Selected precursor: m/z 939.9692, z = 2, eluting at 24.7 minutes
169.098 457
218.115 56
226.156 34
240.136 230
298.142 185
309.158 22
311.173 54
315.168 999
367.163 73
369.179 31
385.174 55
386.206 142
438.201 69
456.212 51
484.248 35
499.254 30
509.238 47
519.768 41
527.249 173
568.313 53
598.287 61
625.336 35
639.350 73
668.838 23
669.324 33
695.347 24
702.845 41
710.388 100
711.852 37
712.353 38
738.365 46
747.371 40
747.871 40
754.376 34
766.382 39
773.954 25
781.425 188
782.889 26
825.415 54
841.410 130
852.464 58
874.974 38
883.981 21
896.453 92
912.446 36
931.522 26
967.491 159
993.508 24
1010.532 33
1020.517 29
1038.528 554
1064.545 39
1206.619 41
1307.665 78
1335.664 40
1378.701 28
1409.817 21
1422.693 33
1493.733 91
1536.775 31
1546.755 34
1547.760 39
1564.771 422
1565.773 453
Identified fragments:
169.098  internal AP
218.115  y3
226.156  internal PK
240.136  internal AAP
298.142  internal EAP
311.173  internal AAAP
315.168  y4
369.179  internal APAE
385.174  internal PAES
386.206  y5
456.212  internal PAESA
484.248  b11^2+
519.768  b12^2+
527.249  internal PAESAA
568.313  internal PKAAEA
625.336  b7
702.845  b16-H2O^2+
711.852  b16^2+
712.353  b16^2+ iso1
738.365  b17-H2O^2+
747.371  b17^2+
747.871  b17^2+ iso1
754.376  b8
782.889  b18^2+
825.415  b9
841.410  y10
896.453  b10
912.446  y11
967.491  b11
1010.532  a12
1020.517  b12-H2O
1038.528  b12
1206.619  b14
1307.665  a15
1335.664  b15
1422.693  b16
1493.733  b17
1536.775  a18
1546.755  b18-H2O
1547.760  b18-H2O iso1
1564.771  b18
1565.773  b18 iso1
Proposed peptides:
- GEAPKAAEAAAAPAESAAPAAG (0.99)
Modifications: none | Formula: C79H127N23O30 | Theoretical neutral mass: 1877.9119 Da | Matched intensity: 83% | Bond coverage: 12 of 21 | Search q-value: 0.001 | Protein: Brain acid soluble protein 1 (BASP1, P80723) | Organism: Homo sapiens | Order not shown by the fragments: G1-A7, P13-A14, A20-G22

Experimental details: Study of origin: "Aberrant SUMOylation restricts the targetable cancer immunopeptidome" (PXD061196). The sample was prepared from Homo sapiens. Measurement was carried out with no protease digestion. Precursors were fragmented using HCD; instrument: Q Exactive.